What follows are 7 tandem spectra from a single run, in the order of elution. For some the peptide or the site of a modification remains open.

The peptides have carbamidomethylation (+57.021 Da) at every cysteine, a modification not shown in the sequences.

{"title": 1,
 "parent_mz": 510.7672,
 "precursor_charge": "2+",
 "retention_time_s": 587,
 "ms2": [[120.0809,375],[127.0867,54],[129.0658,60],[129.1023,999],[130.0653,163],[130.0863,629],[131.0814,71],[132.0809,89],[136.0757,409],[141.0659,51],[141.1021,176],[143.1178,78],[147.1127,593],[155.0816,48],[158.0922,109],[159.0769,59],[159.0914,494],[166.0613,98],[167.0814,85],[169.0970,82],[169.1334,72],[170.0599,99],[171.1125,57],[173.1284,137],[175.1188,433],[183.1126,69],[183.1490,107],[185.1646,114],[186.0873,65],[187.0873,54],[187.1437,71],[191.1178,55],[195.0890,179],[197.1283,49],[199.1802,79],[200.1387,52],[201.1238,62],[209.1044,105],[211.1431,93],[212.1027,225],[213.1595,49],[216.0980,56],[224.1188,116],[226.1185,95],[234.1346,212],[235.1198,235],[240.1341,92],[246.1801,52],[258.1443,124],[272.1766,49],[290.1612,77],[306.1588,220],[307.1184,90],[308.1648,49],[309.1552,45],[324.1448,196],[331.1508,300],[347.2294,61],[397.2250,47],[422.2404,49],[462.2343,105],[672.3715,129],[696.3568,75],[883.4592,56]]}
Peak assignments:
129.1023 y1-H2O
130.0863 y1-NH3
147.1127 y1
159.0914 imm W
235.1198 b2
258.1443 y2-H2O
309.1552 int PNP
331.1508 b3-H2O
397.2250 int PLW
422.2404 int PNPL
462.2343 y3
672.3715 y5
883.4592 y7
Candidate: HPNPLWEK
Certainty: probable, 85%
Not ruled out: other, unlikely, 15%
Mods: none
Elemental formula: C48H69N13O12
Observed mass: 1019.520 Da
Order taken from the database: P4-L5, W6-E7

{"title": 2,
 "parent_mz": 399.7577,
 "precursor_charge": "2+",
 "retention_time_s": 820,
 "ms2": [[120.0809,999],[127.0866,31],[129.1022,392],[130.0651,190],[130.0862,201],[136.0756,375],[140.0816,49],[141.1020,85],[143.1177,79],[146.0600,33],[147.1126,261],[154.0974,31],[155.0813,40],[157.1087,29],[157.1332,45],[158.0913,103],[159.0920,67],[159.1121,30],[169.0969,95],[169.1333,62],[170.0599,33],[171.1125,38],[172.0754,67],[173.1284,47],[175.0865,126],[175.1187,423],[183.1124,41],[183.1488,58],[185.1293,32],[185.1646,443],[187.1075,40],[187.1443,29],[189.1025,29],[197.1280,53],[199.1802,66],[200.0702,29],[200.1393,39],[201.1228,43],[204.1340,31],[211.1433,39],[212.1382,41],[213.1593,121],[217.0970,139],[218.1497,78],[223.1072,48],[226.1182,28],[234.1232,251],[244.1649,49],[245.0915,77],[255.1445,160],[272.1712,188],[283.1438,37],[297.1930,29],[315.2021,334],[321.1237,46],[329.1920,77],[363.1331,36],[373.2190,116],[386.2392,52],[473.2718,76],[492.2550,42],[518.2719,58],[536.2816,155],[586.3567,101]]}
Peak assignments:
129.1022 y1-H2O
130.0862 y1-NH3
147.1126 y1
185.1646 a2
200.1393 y2-H2O
201.1228 y2-NH3
213.1593 b2
218.1497 y2
297.1930 y3-H2O
315.2021 y3
386.2392 y4
473.2718 y5
586.3567 y6
Candidate: VIISAPAK
Certainty: probable, 90%
Mods: none
Elemental formula: C37H67N9O10
Observed mass: 797.501 Da
Order taken from the database: V1-I2

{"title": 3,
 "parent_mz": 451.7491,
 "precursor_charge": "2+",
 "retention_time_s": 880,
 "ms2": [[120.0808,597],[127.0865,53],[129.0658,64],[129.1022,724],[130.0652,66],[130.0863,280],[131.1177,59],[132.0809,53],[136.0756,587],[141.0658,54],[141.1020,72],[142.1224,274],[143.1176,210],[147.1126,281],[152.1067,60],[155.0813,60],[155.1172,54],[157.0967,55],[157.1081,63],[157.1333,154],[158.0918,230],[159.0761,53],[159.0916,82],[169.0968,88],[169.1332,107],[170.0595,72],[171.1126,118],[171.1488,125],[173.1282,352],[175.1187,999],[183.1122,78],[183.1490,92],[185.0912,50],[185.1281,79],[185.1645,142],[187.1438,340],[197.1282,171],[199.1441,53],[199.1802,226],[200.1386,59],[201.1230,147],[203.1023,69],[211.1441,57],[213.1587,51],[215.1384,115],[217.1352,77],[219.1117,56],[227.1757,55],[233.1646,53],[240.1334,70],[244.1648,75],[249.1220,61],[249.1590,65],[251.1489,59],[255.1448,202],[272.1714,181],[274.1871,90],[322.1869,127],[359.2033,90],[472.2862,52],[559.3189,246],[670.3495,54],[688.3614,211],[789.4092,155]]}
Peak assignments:
157.1081 y1-H2O
158.0918 y1-NH3
175.1187 y1
187.1438 a2
197.1282 b2-H2O
215.1384 b2
255.1448 y2-NH3
272.1714 y2
359.2033 y3
472.2862 y4
559.3189 y5
670.3495 y6-H2O
688.3614 y6
789.4092 y7
Candidate: ITESLSPR
Certainty: confident, 99%
Mods: none
Elemental formula: C38H67N11O14
Observed mass: 901.484 Da
Order taken from the database: none

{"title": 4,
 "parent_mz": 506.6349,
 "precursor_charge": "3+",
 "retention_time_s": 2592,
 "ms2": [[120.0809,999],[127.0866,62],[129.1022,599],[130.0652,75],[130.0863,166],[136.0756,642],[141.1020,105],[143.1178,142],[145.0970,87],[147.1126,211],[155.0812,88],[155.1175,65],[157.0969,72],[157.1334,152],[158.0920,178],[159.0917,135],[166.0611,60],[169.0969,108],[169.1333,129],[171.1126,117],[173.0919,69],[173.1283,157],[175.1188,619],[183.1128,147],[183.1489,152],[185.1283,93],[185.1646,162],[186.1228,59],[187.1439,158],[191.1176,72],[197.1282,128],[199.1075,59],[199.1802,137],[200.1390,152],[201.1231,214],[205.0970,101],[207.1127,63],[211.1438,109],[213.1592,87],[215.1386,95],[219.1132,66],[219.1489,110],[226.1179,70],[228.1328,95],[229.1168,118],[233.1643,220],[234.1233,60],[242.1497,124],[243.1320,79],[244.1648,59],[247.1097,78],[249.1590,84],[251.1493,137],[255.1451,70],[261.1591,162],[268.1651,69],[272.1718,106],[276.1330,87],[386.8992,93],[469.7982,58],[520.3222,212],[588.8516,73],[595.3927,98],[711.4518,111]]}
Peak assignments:
158.0920 y1-NH3
175.1188 y1
201.1231 a2
229.1168 b2
469.7982 y9^2
520.3222 y10^2
588.8516 y11^2
711.4518 y7
Candidate: IDLHTARPGIVIGR
Certainty: probable, 90%
Mods: none
Elemental formula: C67H116N22O18
Protein: Small ribosomal subunit protein uS3 (rpsC, R4Z288)
Observed mass: 1516.883 Da
Order taken from the database: I1-D2, A6-R7, P8-G13

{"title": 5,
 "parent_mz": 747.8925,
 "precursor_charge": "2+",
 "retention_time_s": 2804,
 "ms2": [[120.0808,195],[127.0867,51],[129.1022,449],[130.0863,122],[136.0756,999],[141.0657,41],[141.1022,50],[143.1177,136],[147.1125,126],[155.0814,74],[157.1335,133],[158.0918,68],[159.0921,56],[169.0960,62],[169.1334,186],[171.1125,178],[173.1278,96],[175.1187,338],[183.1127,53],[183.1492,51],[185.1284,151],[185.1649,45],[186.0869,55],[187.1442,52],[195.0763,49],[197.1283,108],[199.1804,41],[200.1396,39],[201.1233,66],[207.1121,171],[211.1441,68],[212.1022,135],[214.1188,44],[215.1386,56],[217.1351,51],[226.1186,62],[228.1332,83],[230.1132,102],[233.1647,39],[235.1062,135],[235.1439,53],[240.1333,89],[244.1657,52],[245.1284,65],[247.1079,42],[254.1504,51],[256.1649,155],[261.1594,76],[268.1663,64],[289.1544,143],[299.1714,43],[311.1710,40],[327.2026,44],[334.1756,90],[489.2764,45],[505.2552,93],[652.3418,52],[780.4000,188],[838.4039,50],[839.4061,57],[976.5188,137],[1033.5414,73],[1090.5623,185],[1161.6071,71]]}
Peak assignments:
136.0756 imm Y
143.1177 a2
158.0918 y1-NH3
171.1125 b2
175.1187 y1
186.0869 int AGG
212.1022 int GGP
228.1332 int VGA
254.1504 int GPV
311.1710 int GGPV
334.1756 b3
489.2764 y4
652.3418 y5
780.4000 y7
976.5188 y9
1033.5414 y10
1090.5623 y11
1161.6071 y12
Candidate: VAYAGGPVGAYSQVR
Certainty: probable, 90%
Mods: none
Elemental formula: C67H103N19O20
Observed mass: 1493.770 Da
Order taken from the database: V1-A2, P7-V8, G9-A10, S12-V14

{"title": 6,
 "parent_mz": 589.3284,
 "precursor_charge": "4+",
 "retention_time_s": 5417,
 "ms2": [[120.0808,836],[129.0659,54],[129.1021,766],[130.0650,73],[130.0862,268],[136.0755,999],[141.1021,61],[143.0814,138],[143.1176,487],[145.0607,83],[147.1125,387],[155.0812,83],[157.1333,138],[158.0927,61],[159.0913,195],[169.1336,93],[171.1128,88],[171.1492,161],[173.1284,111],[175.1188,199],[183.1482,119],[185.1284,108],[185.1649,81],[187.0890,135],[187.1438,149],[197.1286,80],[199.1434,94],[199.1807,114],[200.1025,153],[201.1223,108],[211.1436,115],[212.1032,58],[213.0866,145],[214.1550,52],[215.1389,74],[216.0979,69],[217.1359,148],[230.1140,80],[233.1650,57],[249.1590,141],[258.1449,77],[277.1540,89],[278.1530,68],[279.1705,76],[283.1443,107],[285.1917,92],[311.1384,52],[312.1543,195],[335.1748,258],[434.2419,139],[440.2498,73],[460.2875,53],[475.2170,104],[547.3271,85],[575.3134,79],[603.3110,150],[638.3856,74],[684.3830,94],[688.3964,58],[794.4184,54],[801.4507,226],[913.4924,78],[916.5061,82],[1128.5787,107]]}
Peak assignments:
129.1021 y1-H2O
130.0862 y1-NH3
136.0755 imm Y
147.1125 y1
171.1492 a2
199.1434 b2
200.1025 int AAG
212.1032 int GAT-H2O
216.0979 int SGA
230.1140 int GAT
258.1449 int GIS
278.1530 y2
312.1543 int PDV
335.1748 y3
434.2419 y4
440.2498 int VKPD
475.2170 int PDVY
547.3271 y5
638.3856 b6
684.3830 y6
801.4507 b7
913.4924 y8
1128.5787 y11
Candidate: VVKPDVYIAAGISGATQHLVGMK
Certainty: confident, 99%
Mods: none
Elemental formula: C106H176N28O30S
Protein: Electron transfer flavoprotein alpha-subunit (etfA, R4Z3U4)
Observed mass: 2353.284 Da
Order taken from the database: K3-V6, I8-I12, S13-A15, T16-Q17

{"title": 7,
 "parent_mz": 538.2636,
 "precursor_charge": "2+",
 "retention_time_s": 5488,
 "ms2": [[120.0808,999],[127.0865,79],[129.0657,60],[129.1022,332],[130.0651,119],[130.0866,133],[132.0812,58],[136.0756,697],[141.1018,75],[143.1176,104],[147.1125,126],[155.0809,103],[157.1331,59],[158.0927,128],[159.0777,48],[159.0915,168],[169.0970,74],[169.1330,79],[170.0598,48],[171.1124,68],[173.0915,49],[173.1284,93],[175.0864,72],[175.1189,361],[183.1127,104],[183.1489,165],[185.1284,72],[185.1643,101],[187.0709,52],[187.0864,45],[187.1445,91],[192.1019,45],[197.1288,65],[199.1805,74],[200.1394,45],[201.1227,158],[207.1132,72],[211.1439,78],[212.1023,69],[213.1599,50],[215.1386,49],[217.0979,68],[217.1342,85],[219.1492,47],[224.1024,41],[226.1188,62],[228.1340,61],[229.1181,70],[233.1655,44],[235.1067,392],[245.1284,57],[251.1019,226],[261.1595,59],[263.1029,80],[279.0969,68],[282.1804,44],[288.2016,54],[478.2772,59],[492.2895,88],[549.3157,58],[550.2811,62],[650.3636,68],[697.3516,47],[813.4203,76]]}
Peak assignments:
120.0808 imm F
136.0756 imm Y
158.0927 y1-NH3
175.1189 y1
235.1067 a2
263.1029 b2
478.2772 y4
549.3157 y5
650.3636 y6
813.4203 y7
Candidate: DFYTAVFGR
Certainty: likely, 70%
Not ruled out: other, unlikely, 30%
Observed mass: 1074.513 Da

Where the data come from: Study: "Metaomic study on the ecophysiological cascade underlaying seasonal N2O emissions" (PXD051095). Long-term metaproteomics, resolved with metagenomes, was combined with ex situ kinetic tests to study the ecophysiology of a nitrous oxide (N2O)-emitting wastewater treatment plant community across seasons. The aim was to find the environmental and operational triggers of nitrification imbalance that lead to N2O emissions. Runs are activated sludge biomass samples collected over time. The sample: organism: wastewater treatment plant microbial community; extract: total protein, tryptic peptides. Protease used: trypsin. MS2 spectra: HCD, acquired on Q Exactive Plus.